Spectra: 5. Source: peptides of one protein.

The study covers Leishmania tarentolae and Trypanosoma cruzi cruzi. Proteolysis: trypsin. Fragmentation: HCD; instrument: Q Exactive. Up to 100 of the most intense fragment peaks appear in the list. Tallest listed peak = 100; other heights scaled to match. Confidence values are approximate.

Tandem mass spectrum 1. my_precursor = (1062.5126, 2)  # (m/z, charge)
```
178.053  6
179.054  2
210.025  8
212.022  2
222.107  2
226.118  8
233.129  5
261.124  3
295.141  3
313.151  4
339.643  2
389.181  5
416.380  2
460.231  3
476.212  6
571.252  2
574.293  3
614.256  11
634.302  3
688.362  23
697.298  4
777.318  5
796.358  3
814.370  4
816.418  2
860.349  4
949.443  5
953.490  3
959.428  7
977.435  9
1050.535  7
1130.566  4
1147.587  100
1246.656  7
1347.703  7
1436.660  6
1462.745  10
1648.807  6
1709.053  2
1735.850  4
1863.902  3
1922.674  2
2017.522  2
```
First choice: YPQSWDTVPPHQPSRSEI
Estimated probability: 0.99
Peak annotations: 226.118 -> internal PQ; 233.129 -> a2; 261.124 -> b2; 295.141 -> internal PQS-H2O; 313.151 -> internal PQS; 389.181 -> b3; 460.231 -> internal PPHQ; 476.212 -> b4; 574.293 -> y10²⁺; 614.256 -> internal PQSWD; 688.362 -> y6; 777.318 -> b6; 816.418 -> y7; 860.349 -> b7-H2O; 949.443 -> a8; 953.490 -> y8; 959.428 -> b8-H2O; 977.435 -> b8; 1050.535 -> y9; 1130.566 -> y10-NH3; 1147.587 -> y10; 1246.656 -> y11; 1347.703 -> y12; 1436.660 -> b12; 1462.745 -> y13; 1648.807 -> y14; 1735.850 -> y15; 1863.902 -> b16

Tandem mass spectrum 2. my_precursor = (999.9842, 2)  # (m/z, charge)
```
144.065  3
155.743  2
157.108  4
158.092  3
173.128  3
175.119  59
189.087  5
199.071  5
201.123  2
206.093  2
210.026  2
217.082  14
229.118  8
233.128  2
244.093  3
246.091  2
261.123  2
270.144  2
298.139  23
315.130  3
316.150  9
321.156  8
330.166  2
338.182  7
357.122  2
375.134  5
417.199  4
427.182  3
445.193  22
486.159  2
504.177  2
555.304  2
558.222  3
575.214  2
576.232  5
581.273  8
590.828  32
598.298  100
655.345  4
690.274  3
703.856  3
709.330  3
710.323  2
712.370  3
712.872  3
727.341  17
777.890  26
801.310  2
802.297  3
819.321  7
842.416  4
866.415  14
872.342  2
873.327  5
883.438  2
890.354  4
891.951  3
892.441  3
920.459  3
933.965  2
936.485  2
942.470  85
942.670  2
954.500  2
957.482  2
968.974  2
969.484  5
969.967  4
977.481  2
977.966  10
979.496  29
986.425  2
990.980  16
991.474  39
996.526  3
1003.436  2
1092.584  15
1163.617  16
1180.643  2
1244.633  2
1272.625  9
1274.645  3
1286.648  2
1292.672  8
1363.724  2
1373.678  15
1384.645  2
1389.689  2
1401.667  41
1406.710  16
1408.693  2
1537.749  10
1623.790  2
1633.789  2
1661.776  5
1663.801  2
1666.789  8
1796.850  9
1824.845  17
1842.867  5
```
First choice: DTVEMNEAILREPYYR
Estimated probability: 0.99
Peak annotations: 157.108 -> y1-H2O; 158.092 -> y1-NH3; 173.128 -> internal TV-CO; 175.119 -> y1; 189.087 -> a2; 199.071 -> b2-H2O; 201.123 -> internal TV; 217.082 -> b2; 229.118 -> internal VE; 233.128 -> internal PY-CO; 244.093 -> internal NE; 246.091 -> internal MN; 261.123 -> internal PY; 298.139 -> b3-H2O; 315.130 -> internal NEA; 316.150 -> b3; 321.156 -> y2-NH3; 330.166 -> internal TVE; 338.182 -> y2; 357.122 -> internal EMN-H2O; 375.134 -> internal EMN; 417.199 -> a4; 427.182 -> b4-H2O; 445.193 -> b4; 504.177 -> internal EMNE; 555.304 -> y8²⁺; 558.222 -> b5-H2O; 576.232 -> b5; 581.273 -> y4-NH3; 590.828 -> y9²⁺; 598.298 -> y4; 655.345 -> y10²⁺; 690.274 -> b6; 703.856 -> y11-NH3²⁺; 709.330 -> y5-H2O; 712.370 -> y11²⁺; 712.872 -> y11²⁺+i; 727.341 -> y5; 777.890 -> y12²⁺; 801.310 -> b7-H2O; 802.297 -> b7-NH3; 819.321 -> b7; 842.416 -> y13²⁺; 866.415 -> y6-NH3; 872.342 -> b8-H2O; 873.327 -> b8-NH3; 883.438 -> y6; 890.354 -> b8; 891.951 -> y14²⁺; 942.470 -> y15²⁺; 979.496 -> y7-NH3; 990.980 -> parent-H2O²⁺; 991.474 -> parent-NH3²⁺; 996.526 -> y7; 1003.436 -> b9; 1092.584 -> y8-NH3; 1163.617 -> y9-NH3; 1180.643 -> y9; 1244.633 -> a11; 1272.625 -> b11; 1292.672 -> y10-NH3; 1373.678 -> a12; 1384.645 -> b12-NH3; 1401.667 -> b12; 1406.710 -> y11-NH3; 1537.749 -> y12-NH3; 1633.789 -> a14; 1661.776 -> b14; 1666.789 -> y13-NH3; 1796.850 -> a15; 1824.845 -> b15

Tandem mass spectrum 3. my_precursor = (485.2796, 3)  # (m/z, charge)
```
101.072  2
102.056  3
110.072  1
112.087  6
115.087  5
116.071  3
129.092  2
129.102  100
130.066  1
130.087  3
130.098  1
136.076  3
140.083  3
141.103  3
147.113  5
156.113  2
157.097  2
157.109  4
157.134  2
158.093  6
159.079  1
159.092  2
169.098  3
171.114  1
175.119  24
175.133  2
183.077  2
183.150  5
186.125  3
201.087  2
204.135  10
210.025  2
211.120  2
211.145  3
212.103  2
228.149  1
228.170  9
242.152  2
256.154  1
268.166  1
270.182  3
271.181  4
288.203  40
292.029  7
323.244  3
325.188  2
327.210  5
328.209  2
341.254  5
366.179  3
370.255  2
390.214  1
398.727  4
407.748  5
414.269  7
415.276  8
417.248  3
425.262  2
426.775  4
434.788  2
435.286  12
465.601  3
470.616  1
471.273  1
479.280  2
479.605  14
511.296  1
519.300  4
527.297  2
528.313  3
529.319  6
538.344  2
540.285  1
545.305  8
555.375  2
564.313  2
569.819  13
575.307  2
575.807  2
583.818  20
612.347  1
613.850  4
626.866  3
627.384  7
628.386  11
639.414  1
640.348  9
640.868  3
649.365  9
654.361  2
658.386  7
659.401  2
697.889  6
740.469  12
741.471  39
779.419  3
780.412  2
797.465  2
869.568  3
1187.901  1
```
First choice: RAVSPERLQELR
Estimated probability: 0.99
Peak annotations: 101.072 -> imm(Q); 102.056 -> imm(E); 112.087 -> imm(R-NH3); 157.109 -> y1-H2O; 158.093 -> y1-NH3; 175.119 -> y1; 211.120 -> b2-NH3; 228.149 -> b2; 256.154 -> b5²⁺; 271.181 -> y2-NH3; 288.203 -> y2; 327.210 -> b3; 390.214 -> b7-NH3²⁺; 398.727 -> b7²⁺; 407.748 -> y6²⁺; 417.248 -> y3; 479.280 -> parent-H2O³⁺; 479.605 -> parent-NH3³⁺; 511.296 -> b5; 519.300 -> b9²⁺; 527.297 -> y4-H2O; 545.305 -> y4; 564.313 -> y9²⁺; 575.307 -> b10-NH3²⁺; 575.807 -> b10-NH3²⁺+i; 583.818 -> b10²⁺; 612.347 -> a6; 613.850 -> y10²⁺; 640.348 -> b6; 649.365 -> y11²⁺; 658.386 -> y5; 779.419 -> b7-NH3; 797.465 -> y6-NH3

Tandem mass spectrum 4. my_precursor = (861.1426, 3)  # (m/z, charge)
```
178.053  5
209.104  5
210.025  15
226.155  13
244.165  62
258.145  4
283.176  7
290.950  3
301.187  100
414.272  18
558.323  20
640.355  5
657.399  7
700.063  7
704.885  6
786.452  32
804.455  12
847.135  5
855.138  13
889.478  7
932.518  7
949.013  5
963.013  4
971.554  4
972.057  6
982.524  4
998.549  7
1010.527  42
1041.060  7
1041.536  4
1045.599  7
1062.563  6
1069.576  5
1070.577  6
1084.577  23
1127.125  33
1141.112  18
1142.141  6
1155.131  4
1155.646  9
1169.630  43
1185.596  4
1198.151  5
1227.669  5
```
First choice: AVSPERLQELREQLQFVGSIGPK
Estimated probability: 0.99
Peak annotations: 226.155 -> y2-H2O; 244.165 -> y2; 258.145 -> b3; 283.176 -> y3-H2O; 301.187 -> y3; 414.272 -> y4; 558.323 -> y6; 640.355 -> b11²⁺; 657.399 -> y7; 704.885 -> b12²⁺; 786.452 -> y14²⁺; 804.455 -> y8; 855.138 -> parent-H2O³⁺; 889.478 -> b15²⁺; 932.518 -> y9; 963.013 -> b16²⁺; 971.554 -> y17²⁺; 972.057 -> y17²⁺+i; 1010.527 -> b9; 1041.060 -> b18²⁺; 1045.599 -> y10; 1084.577 -> b19²⁺; 1141.112 -> b20²⁺; 1155.646 -> y11-H2O; 1169.630 -> b21²⁺

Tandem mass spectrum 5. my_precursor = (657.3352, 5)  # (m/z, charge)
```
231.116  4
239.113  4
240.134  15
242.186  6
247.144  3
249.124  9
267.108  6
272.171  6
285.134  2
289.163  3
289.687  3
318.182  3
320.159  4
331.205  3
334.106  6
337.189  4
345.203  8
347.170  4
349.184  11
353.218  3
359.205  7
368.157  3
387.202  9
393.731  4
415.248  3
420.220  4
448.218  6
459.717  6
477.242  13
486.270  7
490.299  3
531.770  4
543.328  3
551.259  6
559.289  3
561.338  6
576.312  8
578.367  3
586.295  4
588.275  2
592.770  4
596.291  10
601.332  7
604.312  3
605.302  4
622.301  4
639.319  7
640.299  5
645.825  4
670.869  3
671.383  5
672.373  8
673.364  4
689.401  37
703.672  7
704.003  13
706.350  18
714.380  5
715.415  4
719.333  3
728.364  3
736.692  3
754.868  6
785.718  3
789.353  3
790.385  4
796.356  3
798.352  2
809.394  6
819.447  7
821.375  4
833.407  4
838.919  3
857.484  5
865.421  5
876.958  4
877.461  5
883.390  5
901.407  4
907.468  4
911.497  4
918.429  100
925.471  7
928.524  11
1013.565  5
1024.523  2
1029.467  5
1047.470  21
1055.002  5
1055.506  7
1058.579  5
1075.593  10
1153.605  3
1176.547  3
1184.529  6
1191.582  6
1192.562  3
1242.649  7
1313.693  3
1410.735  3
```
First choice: IKTFAQPAAFVPPRVSESATHEPDTQQSSR
Estimated probability: 0.99
Peak annotations: 239.113 -> internal TH; 240.134 -> internal PAA; 242.186 -> b2; 247.144 -> internal FV; 249.124 -> internal TF; 267.108 -> internal HE; 272.171 -> b5-H2O²⁺; 318.182 -> internal AFV; 320.159 -> internal TFA; 345.203 -> b6²⁺; 347.170 -> internal FAQ; 349.184 -> y3; 368.157 -> internal THE; 387.202 -> internal PAAF; 393.731 -> b7²⁺; 448.218 -> internal TFAQ; 459.717 -> y8²⁺; 477.242 -> y4; 486.270 -> internal PAAFV; 490.299 -> b4; 543.328 -> b5-H2O; 561.338 -> b5; 588.275 -> y5-NH3; 592.770 -> y10²⁺; 605.302 -> y5; 671.383 -> b6-H2O; 672.373 -> b6-NH3; 689.401 -> b6; 703.672 -> y19³⁺; 704.003 -> y19³⁺+i; 706.350 -> y6; 736.692 -> y20³⁺; 785.718 -> y21³⁺; 809.394 -> y22³⁺; 821.375 -> y7; 857.484 -> b8; 865.421 -> y24³⁺; 901.407 -> y8-NH3; 911.497 -> b9-NH3; 918.429 -> y8; 928.524 -> b9; 1029.467 -> y9-H2O; 1047.470 -> y9; 1055.002 -> y19²⁺; 1055.506 -> y19²⁺+i; 1058.579 -> b10-NH3; 1075.593 -> b10; 1184.529 -> y10

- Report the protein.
  Uncharacterized protein (LtaPh_0508800, A0A640K953, Leishmania tarentolae).

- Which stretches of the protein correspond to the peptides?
  DTVEMNEAILREPYYR (35-50), IKTFAQPAAFVPPRVSESATHEPDTQQSSR (51-80), RAVSPERLQELR (92-103), AVSPERLQELREQLQFVGSIGPK (93-115), YPQSWDTVPPHQPSRSEI (138-155).

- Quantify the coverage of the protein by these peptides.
  The peptides cover 88 of the 155 residues, i.e. 57%.